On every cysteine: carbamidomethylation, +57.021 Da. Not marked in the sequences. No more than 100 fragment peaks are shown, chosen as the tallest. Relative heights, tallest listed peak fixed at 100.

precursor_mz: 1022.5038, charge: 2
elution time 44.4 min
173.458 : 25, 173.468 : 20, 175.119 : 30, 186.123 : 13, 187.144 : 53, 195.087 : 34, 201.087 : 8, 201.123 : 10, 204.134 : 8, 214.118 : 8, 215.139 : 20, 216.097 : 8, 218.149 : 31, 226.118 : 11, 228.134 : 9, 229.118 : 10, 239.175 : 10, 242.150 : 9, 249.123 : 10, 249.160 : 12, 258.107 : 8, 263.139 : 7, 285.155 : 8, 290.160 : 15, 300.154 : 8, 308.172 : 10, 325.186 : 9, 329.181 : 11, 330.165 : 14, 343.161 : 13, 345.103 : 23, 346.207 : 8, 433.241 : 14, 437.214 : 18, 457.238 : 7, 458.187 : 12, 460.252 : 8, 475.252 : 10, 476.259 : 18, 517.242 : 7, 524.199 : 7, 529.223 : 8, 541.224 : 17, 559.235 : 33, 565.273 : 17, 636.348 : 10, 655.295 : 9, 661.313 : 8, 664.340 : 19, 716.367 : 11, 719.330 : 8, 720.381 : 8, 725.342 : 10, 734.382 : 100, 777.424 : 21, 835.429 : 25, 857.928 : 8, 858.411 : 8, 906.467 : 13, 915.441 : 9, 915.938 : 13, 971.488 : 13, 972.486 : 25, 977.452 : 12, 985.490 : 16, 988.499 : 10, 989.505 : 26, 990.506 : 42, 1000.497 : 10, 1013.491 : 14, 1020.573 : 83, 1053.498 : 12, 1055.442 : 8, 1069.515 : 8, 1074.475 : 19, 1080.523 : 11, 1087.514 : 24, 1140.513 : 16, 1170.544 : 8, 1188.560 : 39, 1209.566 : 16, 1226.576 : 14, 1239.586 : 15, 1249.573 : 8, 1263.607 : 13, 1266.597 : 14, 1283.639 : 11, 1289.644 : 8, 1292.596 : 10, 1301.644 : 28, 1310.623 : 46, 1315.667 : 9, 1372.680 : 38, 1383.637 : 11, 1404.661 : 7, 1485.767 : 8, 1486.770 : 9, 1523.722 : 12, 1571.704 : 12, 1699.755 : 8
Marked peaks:
m/z 187.144: a(2)
m/z 201.123: y(2)-17
m/z 215.139: b(2)
m/z 216.097: int. GSA
m/z 218.149: y(2)
m/z 300.154: int. DLA
m/z 330.165: b(3)
m/z 343.161: int. IDN
m/z 345.103: int. DND
m/z 433.241: y(5)
m/z 458.187: int. IDND
m/z 517.242: int. PGFGSA
m/z 541.224: b(5)-18
m/z 559.235: b(5)
m/z 655.295: b(6)-17
m/z 716.367: y(8)-18
m/z 725.342: b(7)-18
m/z 734.382: y(8)
m/z 835.429: y(9)
m/z 857.928: y(17)^2
m/z 915.441: y(18)^2
m/z 915.938: y(18)^2+i
m/z 972.486: y(10)
m/z 1013.491: parent-18^2
m/z 1087.514: y(11)
m/z 1170.544: y(12)-18
m/z 1188.560: y(12)
m/z 1209.566: b(11)
m/z 1283.639: y(13)-18
m/z 1301.644: y(13)
m/z 1310.623: b(12)
m/z 1372.680: y(14)
m/z 1485.767: y(15)
m/z 1486.770: y(15)+i
Top hit: TIDNDLALTDHTPGFGSAAK
Assignment confidence: 0.98
Formula: C88H138N24O32 | Calculated mass: 2042.9909 Da | Bond coverage: 12 of 19 | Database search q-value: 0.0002 | Neutral mass: 2042.993 Da | Order not shown by the fragments: T1-I2, N4-D5, P13-F15, G16-A18, A19-K20

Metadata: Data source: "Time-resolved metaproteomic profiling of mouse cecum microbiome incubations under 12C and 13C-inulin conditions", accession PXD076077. The peptides come from proteins digested with trypsin. Instrument: Orbitrap Fusion; fragmentation: HCD.